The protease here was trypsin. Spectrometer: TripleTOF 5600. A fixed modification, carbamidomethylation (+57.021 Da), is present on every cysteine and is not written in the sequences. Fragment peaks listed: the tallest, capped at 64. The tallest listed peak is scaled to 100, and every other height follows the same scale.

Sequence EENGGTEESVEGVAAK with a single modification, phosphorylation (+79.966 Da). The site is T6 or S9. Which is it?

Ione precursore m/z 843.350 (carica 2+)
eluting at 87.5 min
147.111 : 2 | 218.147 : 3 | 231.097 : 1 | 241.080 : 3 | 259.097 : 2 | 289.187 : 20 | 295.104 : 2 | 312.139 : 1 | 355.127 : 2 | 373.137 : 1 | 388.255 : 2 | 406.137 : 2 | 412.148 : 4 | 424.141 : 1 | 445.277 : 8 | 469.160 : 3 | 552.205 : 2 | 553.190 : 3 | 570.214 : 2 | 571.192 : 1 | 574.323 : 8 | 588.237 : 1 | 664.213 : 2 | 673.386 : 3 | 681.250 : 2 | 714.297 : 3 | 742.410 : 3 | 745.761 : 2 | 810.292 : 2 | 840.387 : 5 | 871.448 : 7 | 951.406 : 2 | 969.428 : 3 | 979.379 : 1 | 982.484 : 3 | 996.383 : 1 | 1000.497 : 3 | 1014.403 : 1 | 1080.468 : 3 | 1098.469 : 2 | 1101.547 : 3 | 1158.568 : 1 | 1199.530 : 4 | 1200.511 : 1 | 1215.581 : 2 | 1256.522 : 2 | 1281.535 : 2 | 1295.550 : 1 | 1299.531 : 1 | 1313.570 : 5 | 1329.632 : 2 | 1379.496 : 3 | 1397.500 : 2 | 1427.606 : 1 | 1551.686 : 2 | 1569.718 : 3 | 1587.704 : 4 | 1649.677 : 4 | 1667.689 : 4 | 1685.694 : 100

The modification resides on S9; written in full, EENGGTEES(ph)VEGVAAK. On the basis of y8 at 840.387, y9 at 969.428 and y10 at 1098.469, the site that fits is S9, not T6.

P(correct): 99%
Peak identities: parent = 1685.694, y3 = 289.187, y6 = 574.323, y5 = 445.277, y9-H3PO4 = 871.448, y8 = 840.387, y13 = 1313.570, b4-H2O = 412.148, y11 = 1199.530, y2 = 218.147, y10-H3PO4 = 1000.497, y9 = 969.428, y10-H2O = 1080.468, y8-H3PO4 = 742.410, y7 = 673.386, y14²⁺ = 714.297, y11-H3PO4 = 1101.547, b13-H2O = 1379.496, b5-H2O = 469.160, b2-H2O = 241.080, y13-H3PO4 = 1215.581, b3-H2O = 355.127, b13 = 1397.500, y9-H2O = 951.406, y12 = 1256.522, b6-H2O = 570.214, b2 = 259.097, y10 = 1098.469, y1 = 147.111, y4 = 388.255, y14-H3PO4 = 1329.632, a2 = 231.097, y14 = 1427.606, b3 = 373.137, b6 = 588.237, y12-H3PO4 = 1158.568, y13-H2O = 1295.550, b10-H3PO4 = 1014.403, b6-NH3 = 571.192, b13-H3PO4 = 1299.531